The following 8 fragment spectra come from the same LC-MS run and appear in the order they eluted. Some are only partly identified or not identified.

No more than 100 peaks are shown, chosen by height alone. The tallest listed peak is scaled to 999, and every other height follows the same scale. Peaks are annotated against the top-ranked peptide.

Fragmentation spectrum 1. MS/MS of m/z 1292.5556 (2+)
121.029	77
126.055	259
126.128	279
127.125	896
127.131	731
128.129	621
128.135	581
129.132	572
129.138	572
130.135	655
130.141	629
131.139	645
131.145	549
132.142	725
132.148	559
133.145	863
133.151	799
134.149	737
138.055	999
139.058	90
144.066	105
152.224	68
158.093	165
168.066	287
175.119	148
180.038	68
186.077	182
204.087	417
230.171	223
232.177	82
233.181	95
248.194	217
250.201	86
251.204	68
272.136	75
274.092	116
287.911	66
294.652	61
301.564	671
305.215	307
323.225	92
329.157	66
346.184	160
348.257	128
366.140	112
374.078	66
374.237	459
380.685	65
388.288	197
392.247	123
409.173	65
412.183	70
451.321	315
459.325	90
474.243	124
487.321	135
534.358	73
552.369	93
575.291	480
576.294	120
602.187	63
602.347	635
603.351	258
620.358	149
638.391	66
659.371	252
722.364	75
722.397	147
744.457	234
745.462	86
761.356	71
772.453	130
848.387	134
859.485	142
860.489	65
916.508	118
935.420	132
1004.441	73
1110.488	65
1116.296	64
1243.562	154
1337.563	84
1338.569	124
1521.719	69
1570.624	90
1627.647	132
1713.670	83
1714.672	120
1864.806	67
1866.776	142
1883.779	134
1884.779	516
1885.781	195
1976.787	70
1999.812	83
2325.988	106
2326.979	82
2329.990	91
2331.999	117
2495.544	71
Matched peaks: 175.119 [y1 +R] | 346.184 [y4 +GGG] | 474.243 [y6 +GA] | 575.291 [y7 +T] | 761.356 [y9 +GE] | 848.387 [y10 +S] | 935.420 [y11 +S] | 1337.563 [y17] | 158.093 [y1-17] | 272.136 [y3-17] | 329.157 [y4-17] | 1004.441 [y12-18] | 487.321 [b2-98] | 602.347 [b3-98] | 659.371 [b4-98] | 772.453 [b5-98] | 859.485 [b6-98] | 916.508 [b7-98] | 305.215 [cleaved tag] | 126.128 [reporter] | 127.125 [reporter] | 127.131 [reporter] | 128.129 [reporter] | 128.135 [reporter] | 129.132 [reporter] | 129.138 [reporter] | 130.135 [reporter] | 130.141 [reporter] | 131.139 [reporter] | 131.145 [reporter] | 132.142 [reporter] | 132.148 [reporter] | 133.145 [reporter] | 133.151 [reporter] | 134.149 [reporter] | 576.294 [y7 M+1] | 603.351 [b3-98 M+1] | 860.489 [b6-98 M+1] | 1338.569 [y17 M+1]
Top hit: [TMTpro]-S[Phospho]LDGLSGAC[Carbamidomethyl]GGGGSSSSGETGAGGGR via the M+2 peak (fairly confident, 90%)
Mods: a TMTpro tag on the N-terminus, phosphorylation on S1 and carbamidomethylation on C9
Calculated monoisotopic mass: 2581.1036 Da
Source protein: BLOC-1-related complex subunit 6 (Borcs6, Q9D6W8)
Residues: 173-198
Species: Mus musculus
Order taken from the database: S1-C9, G10-S15, G18-E19, G21-A22

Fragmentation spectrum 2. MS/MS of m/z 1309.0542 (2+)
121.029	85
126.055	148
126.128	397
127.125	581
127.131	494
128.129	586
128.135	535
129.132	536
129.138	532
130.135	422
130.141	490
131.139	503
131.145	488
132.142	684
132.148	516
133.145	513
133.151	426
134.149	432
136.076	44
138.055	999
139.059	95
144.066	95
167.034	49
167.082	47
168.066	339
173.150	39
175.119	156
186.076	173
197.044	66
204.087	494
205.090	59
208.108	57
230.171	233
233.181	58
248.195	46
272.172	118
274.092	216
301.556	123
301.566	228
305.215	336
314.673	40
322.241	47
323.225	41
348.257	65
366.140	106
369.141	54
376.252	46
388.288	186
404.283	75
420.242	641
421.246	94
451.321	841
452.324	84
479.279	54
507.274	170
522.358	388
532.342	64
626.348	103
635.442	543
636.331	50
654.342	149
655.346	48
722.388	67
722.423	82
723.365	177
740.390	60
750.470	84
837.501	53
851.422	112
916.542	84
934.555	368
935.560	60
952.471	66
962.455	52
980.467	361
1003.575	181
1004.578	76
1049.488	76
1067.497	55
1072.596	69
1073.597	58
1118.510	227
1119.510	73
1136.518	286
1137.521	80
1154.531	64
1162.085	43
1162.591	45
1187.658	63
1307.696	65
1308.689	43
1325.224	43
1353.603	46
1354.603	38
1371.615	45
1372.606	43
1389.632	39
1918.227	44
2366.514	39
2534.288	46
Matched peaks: 451.321 [y1 +K[TMTpro]] | 522.358 [y2 +A] | 635.442 [y3 +L] | 750.470 [y4 +D] | 837.501 [y5 +S] | 934.555 [y6 +P] | 420.242 [b1 +[TMTpro]-D] | 507.274 [b2 +S] | 654.342 [b3 +F] | 916.542 [y6-18] | 1003.575 [y7-98] | 1187.658 [y9-98] | 636.331 [b3-18] | 723.365 [b4-98] | 851.422 [b5-98] | 980.467 [b6-98] | 1067.497 [b7-98] | 479.279 [a2] | 626.348 [a3] | 305.215 [cleaved tag] | 126.128 [reporter] | 127.125 [reporter] | 127.131 [reporter] | 128.129 [reporter] | 128.135 [reporter] | 129.132 [reporter] | 129.138 [reporter] | 130.135 [reporter] | 130.141 [reporter] | 131.139 [reporter] | 131.145 [reporter] | 132.142 [reporter] | 132.148 [reporter] | 133.145 [reporter] | 133.151 [reporter] | 134.149 [reporter] | 421.246 [b1 M+1] | 452.324 [y1 M+1] | 655.346 [b3 M+1] | 935.560 [y6 M+1] | 1004.578 [y7-98 M+1]
Top hit: [TMTpro]-DSFS[Phospho]QESS[Phospho]PSS[Phospho]PSDLAK[TMTpro] (leaning, 80%); alternatively [TMTpro]-DSFS[Phospho]QESSPS[Phospho]S[Phospho]PSDLAK[TMTpro] (doubtful, 15%)
The peaks do not settle the modification site.
Source protein: Protein piccolo (Pclo, Q9QYX7)
Residues: 1331-1347
Species: Mus musculus

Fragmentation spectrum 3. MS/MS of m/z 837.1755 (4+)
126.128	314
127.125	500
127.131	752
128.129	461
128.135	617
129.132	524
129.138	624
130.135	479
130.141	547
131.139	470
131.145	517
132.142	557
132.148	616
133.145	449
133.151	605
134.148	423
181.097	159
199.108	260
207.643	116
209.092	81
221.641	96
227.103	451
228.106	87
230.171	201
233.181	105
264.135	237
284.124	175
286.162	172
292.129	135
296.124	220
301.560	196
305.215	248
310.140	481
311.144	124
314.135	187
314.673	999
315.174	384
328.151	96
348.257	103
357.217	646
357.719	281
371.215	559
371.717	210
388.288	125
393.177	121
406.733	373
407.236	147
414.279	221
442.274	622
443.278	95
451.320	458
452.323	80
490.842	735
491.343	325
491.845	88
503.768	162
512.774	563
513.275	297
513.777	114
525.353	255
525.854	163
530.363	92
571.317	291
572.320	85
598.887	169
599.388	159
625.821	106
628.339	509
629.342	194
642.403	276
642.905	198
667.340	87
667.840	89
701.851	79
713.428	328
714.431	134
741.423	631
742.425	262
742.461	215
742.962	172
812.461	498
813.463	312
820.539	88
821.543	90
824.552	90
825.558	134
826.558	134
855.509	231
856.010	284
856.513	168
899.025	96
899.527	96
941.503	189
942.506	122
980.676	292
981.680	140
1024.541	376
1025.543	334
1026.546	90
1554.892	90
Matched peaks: 451.320 [y1 +K[TMTpro]] | 980.676 [y3 +PK[TMTpro]] | 490.842 [y3^2] | 442.274 [b1 +[TMTpro]-H] | 221.641 [b1^2] | 571.317 [b2 +E] | 286.162 [b2^2] | 628.339 [b3 +G] | 314.673 [b3^2] | 741.423 [b4 +L] | 371.215 [b4^2] | 812.461 [b5 +A] | 406.733 [b5^2] | 941.503 [b6 +E] | 525.353 [y4-98^2] | 598.887 [y5-98^2] | 642.403 [y6-98^2] | 742.461 [y8-98^2] | 855.509 [y10-98^2] | 899.025 [y11-98^2] | 1024.541 [b7-98] | 512.774 [b7-98^2] | 625.821 [b9-98^2] | 414.279 [a1] | 713.428 [a4] | 199.108 [internal PE-28] | 209.092 [internal PE-18] | 227.103 [internal PE] | 296.124 [internal SPE-18] | 310.140 [internal PET-18] | 314.135 [internal SPE] | 328.151 [internal PET] | 530.363 [internal PK[TMTpro]] | 305.215 [cleaved tag] | 126.128 [reporter] | 127.125 [reporter] | 127.131 [reporter] | 128.129 [reporter] | 128.135 [reporter] | 129.132 [reporter] | 129.138 [reporter] | 130.135 [reporter] | 130.141 [reporter] | 131.139 [reporter] | 131.145 [reporter] | 132.142 [reporter] | 132.148 [reporter] | 133.145 [reporter] | 133.151 [reporter] | 134.148 [reporter] | 228.106 [internal PE M+1] | 311.144 [internal PET-18 M+1] | 315.174 [b3^2 M+1] | 371.717 [b4^2 M+1] | 407.236 [b5^2 M+1] | 443.278 [b1 M+1] | 452.323 [y1 M+1] | 491.343 [y3^2 M+1] | 491.845 [y3^2 M+2] | 513.275 [b7-98^2 M+1] | 513.777 [b7-98^2 M+2] | 525.854 [y4-98^2 M+1] | 572.320 [b2 M+1] | 599.388 [y5-98^2 M+1] | 629.342 [b3 M+1] | 642.905 [y6-98^2 M+1] | 714.431 [a4 M+1] | 742.425 [b4 M+1] | 742.962 [y8-98^2 M+1] | 813.463 [b5 M+1] | 856.010 [y10-98^2 M+1] | 856.513 [y10-98^2 M+2] | 899.527 [y11-98^2 M+1] | 942.506 [b6 M+1] | 981.680 [y3 M+1] | 1025.543 [b7-98 M+1] | 1026.546 [b7-98 M+2]
Top hit: [TMTpro]-HEGLAET[Phospho]PETSPESLSFS[Phospho]PK[TMTpro]K[TMTpro] via the M+2 peak (confident, 99%)
Mods: a TMTpro tag on the N-terminus, phosphorylation on T7, phosphorylation on S18, a TMTpro tag on K20 and a TMTpro tag on K21
Calculated monoisotopic mass: 3342.6608 Da
Source protein: Ankyrin-2 (Ank2, Q8C8R3)
Residues: 2196-2216
Species: Mus musculus
Order taken from the database: T7-S18, P19-K20

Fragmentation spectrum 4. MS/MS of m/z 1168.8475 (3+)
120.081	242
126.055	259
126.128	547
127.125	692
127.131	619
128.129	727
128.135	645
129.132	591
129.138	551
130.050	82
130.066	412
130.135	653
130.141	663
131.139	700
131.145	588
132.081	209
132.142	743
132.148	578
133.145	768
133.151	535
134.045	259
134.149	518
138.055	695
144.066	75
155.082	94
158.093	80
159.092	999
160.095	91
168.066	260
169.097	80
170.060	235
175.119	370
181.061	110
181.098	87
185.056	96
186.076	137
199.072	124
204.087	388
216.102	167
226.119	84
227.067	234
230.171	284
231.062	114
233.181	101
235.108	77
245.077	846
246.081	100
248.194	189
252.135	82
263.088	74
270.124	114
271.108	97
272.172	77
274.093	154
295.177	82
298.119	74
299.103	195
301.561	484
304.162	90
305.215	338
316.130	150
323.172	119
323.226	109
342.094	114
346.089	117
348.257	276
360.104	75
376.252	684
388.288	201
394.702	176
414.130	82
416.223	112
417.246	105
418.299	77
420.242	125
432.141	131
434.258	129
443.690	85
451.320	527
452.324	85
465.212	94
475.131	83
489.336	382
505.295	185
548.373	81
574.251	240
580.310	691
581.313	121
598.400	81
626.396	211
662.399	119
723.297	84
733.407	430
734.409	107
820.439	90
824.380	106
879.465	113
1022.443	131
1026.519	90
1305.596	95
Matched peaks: 175.119 [y1 +R] | 304.162 [y2 +E] | 417.246 [y3 +I] | 580.310 [y4 +Y] | 824.380 [y6 +ED] | 376.252 [b1 +[TMTpro]-A] | 505.295 [b2 +E] | 733.407 [b4 +ID] | 820.439 [b5 +S] | 158.093 [y1-17] | 1022.443 [y8-98] | 1026.519 [b7-98] | 348.257 [a1] | 120.081 [immonium F] | 305.215 [cleaved tag] | 126.128 [reporter] | 127.125 [reporter] | 127.131 [reporter] | 128.129 [reporter] | 128.135 [reporter] | 129.132 [reporter] | 129.138 [reporter] | 130.135 [reporter] | 130.141 [reporter] | 131.139 [reporter] | 131.145 [reporter] | 132.142 [reporter] | 132.148 [reporter] | 133.145 [reporter] | 133.151 [reporter] | 134.149 [reporter] | 581.313 [y4 M+1] | 734.409 [b4 M+1]
Top hit: [TMTpro]-AEIDSHS[Phospho]FGEK[TMTpro]NS[Phospho]TLS[Phospho]EEDYIER (fairly confident, 85%); alternatively [TMTpro]-AEIDSHS[Phospho]FGEK[TMTpro]NST[Phospho]LS[Phospho]EEDYIER (doubtful, 5%)
The peaks do not settle the modification site.
Mods: a TMTpro tag on the N-terminus, phosphorylation on S7, a TMTpro tag on K11, phosphorylation on S13 and phosphorylation on S16
Calculated monoisotopic mass: 3503.5069 Da
Precursor mass error: +3.9 ppm
Source protein: BCL2/adenovirus E1B 19 kDa protein-interacting protein 3 (Bnip3, O55003)
Residues: 73-95
Species: Mus musculus
Order taken from the database: I3-D4, H6-E17, E18-D19

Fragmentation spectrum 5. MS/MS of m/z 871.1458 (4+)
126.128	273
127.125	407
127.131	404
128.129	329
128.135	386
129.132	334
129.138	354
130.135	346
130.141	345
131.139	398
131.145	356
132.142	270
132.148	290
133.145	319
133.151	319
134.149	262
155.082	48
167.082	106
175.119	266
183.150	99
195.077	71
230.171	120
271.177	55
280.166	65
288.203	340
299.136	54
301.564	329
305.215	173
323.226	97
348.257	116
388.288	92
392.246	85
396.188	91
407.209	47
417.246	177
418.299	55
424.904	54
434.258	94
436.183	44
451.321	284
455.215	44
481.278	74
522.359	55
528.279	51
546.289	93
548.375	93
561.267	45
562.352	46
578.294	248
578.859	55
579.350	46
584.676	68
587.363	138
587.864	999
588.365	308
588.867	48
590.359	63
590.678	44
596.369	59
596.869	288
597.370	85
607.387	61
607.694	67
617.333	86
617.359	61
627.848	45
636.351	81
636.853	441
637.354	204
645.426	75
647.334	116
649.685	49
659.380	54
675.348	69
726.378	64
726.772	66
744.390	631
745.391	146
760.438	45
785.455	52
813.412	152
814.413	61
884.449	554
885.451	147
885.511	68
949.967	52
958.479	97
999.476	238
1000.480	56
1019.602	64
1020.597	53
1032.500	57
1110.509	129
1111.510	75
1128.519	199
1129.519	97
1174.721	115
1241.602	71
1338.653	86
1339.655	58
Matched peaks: 175.119 [y1 +R] | 288.203 [y2 +L] | 417.246 [y3 +E] | 546.289 [y4 +E] | 647.334 [y5 +T] | 744.390 [y6 +P] | 434.258 [b1 +[TMTpro]-E] | 590.359 [b2 +R] | 271.177 [y2-17] | 528.279 [y4-18] | 726.378 [y6-18] | 813.412 [y7-98] | 407.209 [y7-98^2] | 884.449 [y8-98] | 999.476 [y9-98] | 1241.602 [y11-98] | 1338.653 [y12-98] | 659.380 [b3-18] | 596.869 [b5-98^2] | 636.853 [b5-18^2] | 455.215 [internal PIED] | 305.215 [cleaved tag] | 126.128 [reporter] | 127.125 [reporter] | 127.131 [reporter] | 128.129 [reporter] | 128.135 [reporter] | 129.132 [reporter] | 129.138 [reporter] | 130.135 [reporter] | 130.141 [reporter] | 131.139 [reporter] | 131.145 [reporter] | 132.142 [reporter] | 132.148 [reporter] | 133.145 [reporter] | 133.151 [reporter] | 134.149 [reporter] | 597.370 [b5-98^2 M+1] | 637.354 [b5-18^2 M+1] | 745.391 [y6 M+1] | 814.413 [y7-98 M+1] | 885.451 [y8-98 M+1] | 1000.480 [y9-98 M+1] | 1339.655 [y12-98 M+1]
Top hit: [TMTpro]-ERSK[TMTpro]T[Phospho]PPS[Phospho]NLS[Phospho]PIEDAS[Phospho]PTEELR (doubtful, 35%); alternatively [TMTpro]-ERS[Phospho]K[TMTpro]T[Phospho]PPSNLS[Phospho]PIEDAS[Phospho]PTEELR (doubtful, 30%); alternatively [TMTpro]-ERS[Phospho]K[TMTpro]TPPS[Phospho]NLS[Phospho]PIEDAS[Phospho]PTEELR (doubtful, 25%); alternatively [TMTpro]-ERS[Phospho]K[TMTpro]T[Phospho]PPS[Phospho]NLSPIEDAS[Phospho]PTEELR (doubtful, 5%)
The peaks do not settle the modification site.
Source protein: Protein bassoon (Bsn, O88737)
Residues: 1098-1120
Species: Mus musculus

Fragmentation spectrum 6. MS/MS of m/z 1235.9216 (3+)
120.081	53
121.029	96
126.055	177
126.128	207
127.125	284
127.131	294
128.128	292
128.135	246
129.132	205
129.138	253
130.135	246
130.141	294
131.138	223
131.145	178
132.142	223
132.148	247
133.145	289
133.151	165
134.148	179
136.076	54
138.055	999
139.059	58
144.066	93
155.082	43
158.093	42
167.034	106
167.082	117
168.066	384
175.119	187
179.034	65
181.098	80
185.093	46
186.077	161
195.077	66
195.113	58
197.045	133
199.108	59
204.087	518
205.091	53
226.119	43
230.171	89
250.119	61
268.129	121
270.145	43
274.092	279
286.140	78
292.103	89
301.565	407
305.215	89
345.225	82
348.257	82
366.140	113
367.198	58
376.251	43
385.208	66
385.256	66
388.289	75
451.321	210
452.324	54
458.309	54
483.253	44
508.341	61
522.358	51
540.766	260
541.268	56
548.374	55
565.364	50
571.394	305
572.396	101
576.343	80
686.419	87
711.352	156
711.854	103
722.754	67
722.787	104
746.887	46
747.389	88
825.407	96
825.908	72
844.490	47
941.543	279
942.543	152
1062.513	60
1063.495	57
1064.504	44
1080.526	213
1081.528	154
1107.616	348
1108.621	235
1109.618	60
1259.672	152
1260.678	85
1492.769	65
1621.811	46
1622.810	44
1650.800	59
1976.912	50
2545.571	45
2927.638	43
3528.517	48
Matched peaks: 175.119 [y1 +R] | 345.225 [y3 +GL] | 458.309 [y4 +L] | 571.394 [y5 +L] | 686.419 [y6 +D] | 844.490 [y8 +SA] | 941.543 [y9 +P] | 576.343 [b2 +[TMTpro]-RD] | 483.253 [b6^2] | 1080.526 [b7 +D] | 540.766 [b7^2] | 711.352 [b11^2] | 825.407 [b13^2 +VE] | 158.093 [y1-17] | 1107.616 [y11-98] | 1062.513 [b7-18] | 1063.495 [b7-17] | 268.129 [internal GVE-18] | 286.140 [internal GVE] | 385.208 [internal PSTV] | 305.215 [cleaved tag] | 126.128 [reporter] | 127.125 [reporter] | 127.131 [reporter] | 128.128 [reporter] | 128.135 [reporter] | 129.132 [reporter] | 129.138 [reporter] | 130.135 [reporter] | 130.141 [reporter] | 131.138 [reporter] | 131.145 [reporter] | 132.142 [reporter] | 132.148 [reporter] | 133.145 [reporter] | 133.151 [reporter] | 134.148 [reporter] | 541.268 [b7^2 M+1] | 572.396 [y5 M+1] | 711.854 [b11^2 M+1] | 825.908 [b13^2 M+1] | 942.543 [y9 M+1] | 1064.504 [b7-17 M+1] | 1081.528 [b7 M+1] | 1108.621 [y11-98 M+1] | 1109.618 [y11-98 M+2]
Top hit: [TMTpro]-RDTSSNDINGGVEPTPSTVST[Phospho]PS[Phospho]PSADLLGLR via the M+1 peak (tentative, 40%); alternatively [TMTpro]-RDTSSNDINGGVEPT[Phospho]PSTVSTPS[Phospho]PSADLLGLR via the M+1 peak (doubtful, 20%); alternatively [TMTpro]-RDTSSNDINGGVEPTPS[Phospho]TVSTPS[Phospho]PSADLLGLR via the M+1 peak (doubtful, 10%); alternatively [TMTpro]-RDTSSNDINGGVEPTPSTVS[Phospho]TPS[Phospho]PSADLLGLR via the M+1 peak (doubtful, 10%); alternatively something else (doubtful, 20%)
The peaks do not settle the modification site.

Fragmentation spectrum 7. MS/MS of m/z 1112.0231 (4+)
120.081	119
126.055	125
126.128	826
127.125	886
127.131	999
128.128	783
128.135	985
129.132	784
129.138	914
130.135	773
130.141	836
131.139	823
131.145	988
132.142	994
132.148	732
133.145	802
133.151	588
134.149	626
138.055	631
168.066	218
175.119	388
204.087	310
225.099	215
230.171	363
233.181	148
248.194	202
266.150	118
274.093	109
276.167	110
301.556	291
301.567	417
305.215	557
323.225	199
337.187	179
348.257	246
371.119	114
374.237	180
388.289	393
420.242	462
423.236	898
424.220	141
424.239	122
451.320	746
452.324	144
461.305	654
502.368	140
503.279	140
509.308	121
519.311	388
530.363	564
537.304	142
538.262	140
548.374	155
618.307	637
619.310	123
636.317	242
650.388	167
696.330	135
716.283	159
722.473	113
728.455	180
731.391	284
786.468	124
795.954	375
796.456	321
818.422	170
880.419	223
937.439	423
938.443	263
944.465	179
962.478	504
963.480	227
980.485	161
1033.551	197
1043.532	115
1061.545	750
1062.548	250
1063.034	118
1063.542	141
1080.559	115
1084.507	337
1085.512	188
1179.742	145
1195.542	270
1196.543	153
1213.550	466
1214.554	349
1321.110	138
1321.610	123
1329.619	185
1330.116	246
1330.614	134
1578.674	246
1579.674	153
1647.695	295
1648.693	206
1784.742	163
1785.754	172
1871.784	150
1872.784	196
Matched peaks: 175.119 [y1 +R] | 276.167 [y2 +T] | 423.236 [y3 +F] | 538.262 [y4 +D] | 696.330 [y6 +GT] | 880.419 [y8 +PS] | 937.439 [y9 +G] | 1084.507 [y10 +F] | 1213.550 [y11 +E] | 1578.674 [y14 +YSD] | 716.283 [b3 +[TMTpro]-S[Phospho]ED] | 1195.542 [y11-18] | 1647.695 [y15-98] | 1784.742 [y16-98] | 1871.784 [y17-98] | 1329.619 [y25-98^2] | 503.279 [b2-98] | 618.307 [b3-98] | 731.391 [b4-98] | 818.422 [b5-98] | 962.478 [b7-98] | 1061.545 [b8-98] | 795.954 [b10-98^2] | 266.150 [internal PPA] | 337.187 [internal PPAA] | 424.220 [internal PPAAS] | 537.304 [internal PPAASI] | 120.081 [immonium F] | 305.215 [cleaved tag] | 126.128 [reporter] | 127.125 [reporter] | 127.131 [reporter] | 128.128 [reporter] | 128.135 [reporter] | 129.132 [reporter] | 129.138 [reporter] | 130.135 [reporter] | 130.141 [reporter] | 131.139 [reporter] | 131.145 [reporter] | 132.142 [reporter] | 132.148 [reporter] | 133.145 [reporter] | 133.151 [reporter] | 134.149 [reporter] | 424.239 [y3 M+1] | 619.310 [b3-98 M+1] | 796.456 [b10-98^2 M+1] | 938.443 [y9 M+1] | 963.480 [b7-98 M+1] | 1062.548 [b8-98 M+1] | 1085.512 [y10 M+1] | 1196.543 [y11-18 M+1] | 1214.554 [y11 M+1] | 1330.116 [y25-98^2 M+1] | 1330.614 [y25-98^2 M+2] | 1579.674 [y14 M+1] | 1648.693 [y15-98 M+1] | 1785.754 [y16-98 M+1] | 1872.784 [y17-98 M+1]
Top hit: [TMTpro]-S[Phospho]EDLSSGVPK[TMTpro]PPAASILHSHS[Phospho]YSDEFGPSGTDFTR via the M+1 peak (fairly confident, 90%)
Mods: a TMTpro tag on the N-terminus, phosphorylation on S1, a TMTpro tag on K10 and phosphorylation on S21
Calculated monoisotopic mass: 4443.0595 Da
Source protein: Ras/Rap GTPase-activating protein SynGAP (Syngap1, F6SEU4)
Residues: 985-1019
Species: Mus musculus
Order taken from the database: S1-D3, L4-S21, Y22-D24, P28-S29, G30-T31

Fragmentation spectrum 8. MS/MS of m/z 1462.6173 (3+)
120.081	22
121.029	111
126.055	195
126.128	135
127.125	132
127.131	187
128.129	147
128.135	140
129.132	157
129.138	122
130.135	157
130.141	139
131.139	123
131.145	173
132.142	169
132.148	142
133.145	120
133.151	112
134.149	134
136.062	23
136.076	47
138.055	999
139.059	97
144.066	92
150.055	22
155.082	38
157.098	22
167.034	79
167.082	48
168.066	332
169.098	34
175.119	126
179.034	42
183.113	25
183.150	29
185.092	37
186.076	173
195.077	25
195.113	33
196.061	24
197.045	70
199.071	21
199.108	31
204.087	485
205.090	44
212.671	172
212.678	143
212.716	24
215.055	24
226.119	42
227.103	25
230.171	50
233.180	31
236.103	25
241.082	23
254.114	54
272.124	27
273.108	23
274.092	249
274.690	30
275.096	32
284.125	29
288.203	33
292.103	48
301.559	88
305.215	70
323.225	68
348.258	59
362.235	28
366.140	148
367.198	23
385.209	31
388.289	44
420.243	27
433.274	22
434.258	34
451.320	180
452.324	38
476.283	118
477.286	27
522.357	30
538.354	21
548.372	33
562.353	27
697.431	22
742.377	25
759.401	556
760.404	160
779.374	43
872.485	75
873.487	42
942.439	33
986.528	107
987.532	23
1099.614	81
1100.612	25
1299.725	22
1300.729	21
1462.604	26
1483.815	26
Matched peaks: 175.119 [y1 +R] | 288.203 [y2 +L] | 476.283 [y4 +ST] | 759.401 [y7 +PGE] | 872.485 [y8 +L] | 986.528 [y9 +N] | 1099.614 [y10 +L] | 1299.725 [y12 +SI] | 1483.815 [y14 +PS] | 420.243 [b1 +[TMTpro]-D] | 779.374 [b4 +ETE] | 942.439 [b5 +Y] | 742.377 [y7-17] | 254.114 [internal PSS-18] | 272.124 [internal PSS] | 284.125 [internal GEP] | 385.209 [internal PSSI] | 136.076 [immonium Y] | 305.215 [cleaved tag] | 126.128 [reporter] | 127.125 [reporter] | 127.131 [reporter] | 128.129 [reporter] | 128.135 [reporter] | 129.132 [reporter] | 129.138 [reporter] | 130.135 [reporter] | 130.141 [reporter] | 131.139 [reporter] | 131.145 [reporter] | 132.142 [reporter] | 132.148 [reporter] | 133.145 [reporter] | 133.151 [reporter] | 134.149 [reporter] | 477.286 [y4 M+1] | 760.404 [y7 M+1] | 873.487 [y8 M+1] | 987.532 [y9 M+1] | 1100.612 [y10 M+1] | 1300.729 [y12 M+1]
Top hit: [TMTpro]-DETEYEY[Phospho]SGSEEEEEENDS[Phospho]GEPSSILNLPGESTLR via the M+1 peak (doubtful, 20%); alternatively [TMTpro]-DETEYEY[Phospho]SGS[Phospho]EEEEEENDSGEPSSILNLPGESTLR via the M+1 peak (doubtful, 15%); alternatively [TMTpro]-DETEYEY[Phospho]S[Phospho]GSEEEEEENDSGEPSSILNLPGESTLR via the M+1 peak (doubtful, 15%); alternatively [TMTpro]-DETEYEYS[Phospho]GSEEEEEENDS[Phospho]GEPSSILNLPGESTLR via the M+1 peak (doubtful, 10%); alternatively something else (tentative, 40%)
The peaks do not settle the modification site.

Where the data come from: Sample species: Mus musculus. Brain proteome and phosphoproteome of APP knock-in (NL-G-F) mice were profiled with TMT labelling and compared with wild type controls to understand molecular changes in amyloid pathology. Conditions of this sample: material: brain. Digestion of the proteins employed trypsin. Instrument and fragmentation method: Q Exactive HF, HCD.